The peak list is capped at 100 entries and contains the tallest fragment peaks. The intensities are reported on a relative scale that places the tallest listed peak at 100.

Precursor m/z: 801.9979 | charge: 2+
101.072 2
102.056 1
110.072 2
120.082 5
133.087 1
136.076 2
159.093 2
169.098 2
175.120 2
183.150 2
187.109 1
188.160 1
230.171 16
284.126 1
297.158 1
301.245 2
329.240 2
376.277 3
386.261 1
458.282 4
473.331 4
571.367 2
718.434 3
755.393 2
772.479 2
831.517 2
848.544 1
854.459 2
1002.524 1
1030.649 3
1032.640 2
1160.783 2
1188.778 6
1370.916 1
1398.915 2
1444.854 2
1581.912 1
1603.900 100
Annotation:
| m/z | ion |
|---|---|
| 772.48 | y5 |
| 1032.64 | y7 +FL |
| 329.24 | b1 +(+229.16)-V |
| 458.28 | b2 +E |
| 571.37 | b3 +I |
| 718.43 | b4 +F |
| 831.52 | b5 +L |
| 1188.78 | b6 +K(+229.16) |
| 1398.92 | b8 +PI |
| 301.25 | a1 |
| 1160.78 | a6 |
| 1370.92 | a8 |
| 102.06 | Imm-E |
| 120.08 | Imm-F |
| 230.17 | whole tag |
Suggested sequence: (+229.16)-VEIFLK(+229.16)PIQ(+0.98)G, very strong, 98%
Formula: C71[13C]8H129N13[15N]2O19
Precursor mass error: +0.9 ppm
Explained intensity: 27%
Backbone bonds with an ion: 7 of 9
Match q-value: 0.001
Protein: OmpA family protein (H16_A2944, Q0K7K1)
Protein positions: 203-212
Taxon: Cupriavidus necator

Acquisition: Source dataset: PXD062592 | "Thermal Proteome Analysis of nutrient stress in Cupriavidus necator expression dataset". Sample from Cupriavidus necator H16. The study examines how Cupriavidus necator H16 responds to nitrogen limitation, which induces PHA bioplastic production. Cells were grown 48 h in minimal gluconate medium with full or limited ammonium. They were compared by expression proteomics and by TMT-labelled thermal proteome profiling of intact cells across a heat gradient. Sample conditions: strain: H16; material: cells. The protease here was trypsin. Note that the instrument was Q Exactive. Fragment m/z values are singly charged equivalents where a charge could be assigned, and as recorded otherwise.